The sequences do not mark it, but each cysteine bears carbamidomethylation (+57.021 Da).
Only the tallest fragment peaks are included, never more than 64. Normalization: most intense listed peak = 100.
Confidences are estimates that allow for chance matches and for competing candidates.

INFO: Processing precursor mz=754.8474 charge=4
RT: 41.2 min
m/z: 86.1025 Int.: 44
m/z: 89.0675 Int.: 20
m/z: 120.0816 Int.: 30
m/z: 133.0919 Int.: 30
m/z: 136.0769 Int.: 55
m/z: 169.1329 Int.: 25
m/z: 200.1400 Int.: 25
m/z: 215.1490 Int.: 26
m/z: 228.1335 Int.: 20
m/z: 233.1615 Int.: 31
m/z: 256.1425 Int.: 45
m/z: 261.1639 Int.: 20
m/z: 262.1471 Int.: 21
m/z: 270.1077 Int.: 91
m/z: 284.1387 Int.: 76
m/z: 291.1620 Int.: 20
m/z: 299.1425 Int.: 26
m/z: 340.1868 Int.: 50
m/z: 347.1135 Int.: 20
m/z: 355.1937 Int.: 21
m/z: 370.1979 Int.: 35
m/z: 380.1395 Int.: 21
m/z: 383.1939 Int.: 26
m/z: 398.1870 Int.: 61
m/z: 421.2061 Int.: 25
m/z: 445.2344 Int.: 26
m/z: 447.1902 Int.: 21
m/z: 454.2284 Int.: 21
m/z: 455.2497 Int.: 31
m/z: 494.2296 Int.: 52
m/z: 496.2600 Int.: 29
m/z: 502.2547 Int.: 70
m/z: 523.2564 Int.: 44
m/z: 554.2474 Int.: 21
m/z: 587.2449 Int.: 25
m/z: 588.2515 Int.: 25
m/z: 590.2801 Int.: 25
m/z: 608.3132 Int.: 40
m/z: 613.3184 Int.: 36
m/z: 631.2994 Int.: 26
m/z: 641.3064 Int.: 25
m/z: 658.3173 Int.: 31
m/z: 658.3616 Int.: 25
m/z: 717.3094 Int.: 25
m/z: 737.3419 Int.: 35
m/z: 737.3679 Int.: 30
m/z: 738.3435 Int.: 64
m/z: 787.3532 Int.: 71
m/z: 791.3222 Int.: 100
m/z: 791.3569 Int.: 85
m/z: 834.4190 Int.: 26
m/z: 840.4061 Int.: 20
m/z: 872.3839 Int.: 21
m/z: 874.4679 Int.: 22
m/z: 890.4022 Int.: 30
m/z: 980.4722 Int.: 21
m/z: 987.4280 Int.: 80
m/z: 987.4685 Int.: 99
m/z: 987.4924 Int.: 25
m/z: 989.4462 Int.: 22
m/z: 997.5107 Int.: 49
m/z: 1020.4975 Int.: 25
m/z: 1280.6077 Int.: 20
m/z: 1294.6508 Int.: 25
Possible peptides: {"LFPWNPIEPWYPGDLGM(+15.99)PVCEGPGGSK": "90%"}
Elemental formula: C140H198N32O39S2 | Monoisotopic mass: 3015.3935 Da | Mass error: -10.9 ppm | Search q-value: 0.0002
Fragment annotation:
m/z: 86.1025 Int.: 44 unassigned
m/z: 89.0675 Int.: 20 unassigned
m/z: 120.0816 Int.: 30 immonium F
m/z: 133.0919 Int.: 30 unassigned
m/z: 136.0769 Int.: 55 immonium Y
m/z: 169.1329 Int.: 25 unassigned
m/z: 200.1400 Int.: 25 unassigned
m/z: 215.1490 Int.: 26 unassigned
m/z: 228.1335 Int.: 20 unassigned
m/z: 233.1615 Int.: 31 a(2)
m/z: 256.1425 Int.: 45 unassigned
m/z: 261.1639 Int.: 20 b(2)
m/z: 262.1471 Int.: 21 unassigned
m/z: 270.1077 Int.: 91 PGD internal
m/z: 284.1387 Int.: 76 unassigned
m/z: 291.1620 Int.: 20 y(3)
m/z: 299.1425 Int.: 26 unassigned
m/z: 340.1868 Int.: 50 PIE internal
m/z: 347.1135 Int.: 20 unassigned
m/z: 355.1937 Int.: 21 unassigned
m/z: 370.1979 Int.: 35 unassigned
m/z: 380.1395 Int.: 21 unassigned
m/z: 383.1939 Int.: 26 PGDL internal
m/z: 398.1870 Int.: 61 unassigned
m/z: 421.2061 Int.: 25 unassigned
m/z: 445.2344 Int.: 26 y(5)
m/z: 447.1902 Int.: 21 unassigned
m/z: 454.2284 Int.: 21 NPIE internal
m/z: 455.2497 Int.: 31 unassigned
m/z: 494.2296 Int.: 52 y(10) 2+
m/z: 496.2600 Int.: 29 unassigned
m/z: 502.2547 Int.: 70 y(6)
m/z: 523.2564 Int.: 44 unassigned
m/z: 554.2474 Int.: 21 unassigned
m/z: 587.2449 Int.: 25 y(12)-H2O 2+
m/z: 588.2515 Int.: 25 unassigned
m/z: 590.2801 Int.: 25 unassigned
m/z: 608.3132 Int.: 40 PWNPI internal
m/z: 613.3184 Int.: 36 unassigned
m/z: 631.2994 Int.: 26 y(7)
m/z: 641.3064 Int.: 25 b(5)-NH3
m/z: 658.3173 Int.: 31 unassigned
m/z: 658.3616 Int.: 25 unassigned
m/z: 717.3094 Int.: 25 unassigned
m/z: 737.3419 Int.: 35 unassigned
m/z: 737.3679 Int.: 30 b(6)-H2O
m/z: 738.3435 Int.: 64 unassigned
m/z: 787.3532 Int.: 71 y(16) 2+
m/z: 791.3222 Int.: 100 y(8)
m/z: 791.3569 Int.: 85 unassigned
m/z: 834.4190 Int.: 26 unassigned
m/z: 840.4061 Int.: 20 unassigned
m/z: 872.3839 Int.: 21 y(9)-H2O
m/z: 874.4679 Int.: 22 unassigned
m/z: 890.4022 Int.: 30 y(9)
m/z: 980.4722 Int.: 21 b(8)-NH3
m/z: 987.4280 Int.: 80 unassigned
m/z: 987.4685 Int.: 99 y(10)
m/z: 987.4924 Int.: 25 unassigned
m/z: 989.4462 Int.: 22 unassigned
m/z: 997.5107 Int.: 49 b(8)
m/z: 1020.4975 Int.: 25 unassigned
m/z: 1280.6077 Int.: 20 unassigned
m/z: 1294.6508 Int.: 25 unassigned

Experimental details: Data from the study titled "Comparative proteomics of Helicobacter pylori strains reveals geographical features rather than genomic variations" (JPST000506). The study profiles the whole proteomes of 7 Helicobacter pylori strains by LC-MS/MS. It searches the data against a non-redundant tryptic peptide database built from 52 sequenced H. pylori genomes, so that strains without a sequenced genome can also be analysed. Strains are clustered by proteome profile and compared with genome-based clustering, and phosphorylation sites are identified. Sample details: organism: Helicobacter pylori. The protein sample was treated with trypsin for digestion.